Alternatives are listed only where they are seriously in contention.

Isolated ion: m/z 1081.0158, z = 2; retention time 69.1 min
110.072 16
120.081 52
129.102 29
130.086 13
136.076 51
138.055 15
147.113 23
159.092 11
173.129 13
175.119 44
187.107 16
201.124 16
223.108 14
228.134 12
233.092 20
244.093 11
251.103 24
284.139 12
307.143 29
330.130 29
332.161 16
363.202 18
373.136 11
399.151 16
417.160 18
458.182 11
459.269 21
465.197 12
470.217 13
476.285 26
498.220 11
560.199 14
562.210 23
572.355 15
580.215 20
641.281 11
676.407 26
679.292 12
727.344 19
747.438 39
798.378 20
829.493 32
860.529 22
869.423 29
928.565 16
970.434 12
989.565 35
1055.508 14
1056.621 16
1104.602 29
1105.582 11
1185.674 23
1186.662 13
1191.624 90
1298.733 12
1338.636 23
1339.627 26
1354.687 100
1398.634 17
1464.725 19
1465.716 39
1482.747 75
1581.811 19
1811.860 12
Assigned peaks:
175.119: y1 +R
363.202: y3 +TS
476.285: y4 +L
676.407: y6 +SI
747.438: y7 +A
860.529: y8 +I
989.565: y9 +E
1104.602: y10 +D
1191.624: y11 +S
1354.687: y12 +Y
1482.747: y13 +Q
1581.811: y14 +V
1811.860: y16 +DD
251.103: b2 +YS
465.197: b4 +VD
580.215: b5 +D
679.292: b6 +V
970.434: b8 +QY
1464.725: y13-H2O
1465.716: y13-NH3
233.092: b2-H2O
332.161: b3-H2O
562.210: b5-H2O
223.108: a2
173.129: int SI-CO
187.107: int SV
201.124: int SI
228.134: int VQ
330.130: int VDD
417.160: int SVDD
136.076: imm Y
Proposed sequence: YSVDDVQYSDEIASILTSR, 0.99
PTMs: none
Calculated mass: 2160.0223 Da
Matched intensity: 60%
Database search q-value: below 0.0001
From protein: Xaa-Pro dipeptidase (PEPD, G1TCW5)
Protein's organism: Oryctolagus cuniculus
Observed mass: 2160.017 Da
Residues the ladder does not order: Y1-S2, S14-I15, T17-S18

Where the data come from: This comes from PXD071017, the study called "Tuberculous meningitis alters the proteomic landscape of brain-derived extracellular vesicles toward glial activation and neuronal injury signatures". In terms of species, the sample is from Oryctolagus cuniculus. The sample: material: brain-derived extracellular vesicles. The digesting enzyme was trypsin. Measured on Orbitrap Exploris 240.